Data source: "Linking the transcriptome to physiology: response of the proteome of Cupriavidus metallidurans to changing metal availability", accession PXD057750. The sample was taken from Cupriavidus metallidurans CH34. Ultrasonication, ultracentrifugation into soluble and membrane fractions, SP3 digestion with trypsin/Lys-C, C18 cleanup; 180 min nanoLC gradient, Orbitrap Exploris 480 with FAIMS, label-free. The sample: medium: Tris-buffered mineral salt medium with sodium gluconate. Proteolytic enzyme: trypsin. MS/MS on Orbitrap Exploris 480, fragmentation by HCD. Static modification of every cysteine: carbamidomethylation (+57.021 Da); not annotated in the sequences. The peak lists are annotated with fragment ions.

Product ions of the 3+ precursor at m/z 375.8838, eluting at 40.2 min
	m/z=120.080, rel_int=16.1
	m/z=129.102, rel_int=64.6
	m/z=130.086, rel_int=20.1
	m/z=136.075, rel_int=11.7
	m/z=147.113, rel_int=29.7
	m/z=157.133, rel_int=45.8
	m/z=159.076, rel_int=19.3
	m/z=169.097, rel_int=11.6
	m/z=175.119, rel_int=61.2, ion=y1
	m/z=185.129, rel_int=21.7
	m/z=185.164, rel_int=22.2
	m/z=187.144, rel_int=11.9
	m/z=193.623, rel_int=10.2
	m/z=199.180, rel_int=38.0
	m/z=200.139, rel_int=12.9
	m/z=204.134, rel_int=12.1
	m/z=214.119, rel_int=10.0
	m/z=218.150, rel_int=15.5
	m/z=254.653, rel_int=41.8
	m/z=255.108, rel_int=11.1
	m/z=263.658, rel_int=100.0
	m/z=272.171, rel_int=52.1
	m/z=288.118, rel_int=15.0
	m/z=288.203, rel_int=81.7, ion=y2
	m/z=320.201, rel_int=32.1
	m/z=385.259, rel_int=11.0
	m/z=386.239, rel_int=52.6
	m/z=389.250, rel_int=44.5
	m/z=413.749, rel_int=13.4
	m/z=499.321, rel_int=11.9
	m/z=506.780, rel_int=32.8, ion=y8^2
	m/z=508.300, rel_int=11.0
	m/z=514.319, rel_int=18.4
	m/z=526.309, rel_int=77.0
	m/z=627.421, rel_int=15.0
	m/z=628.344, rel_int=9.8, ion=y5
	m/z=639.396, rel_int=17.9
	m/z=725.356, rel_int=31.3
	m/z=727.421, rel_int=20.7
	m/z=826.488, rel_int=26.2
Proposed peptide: IDRIPQDLR
How sure: confident
Elemental formula: C48H84N16O15; Precursor mass error: -0.6 ppm; Share of listed intensity explained: 16%; Cleavages seen: 4 of 8; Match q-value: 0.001; Precursor neutral mass: 1124.630 Da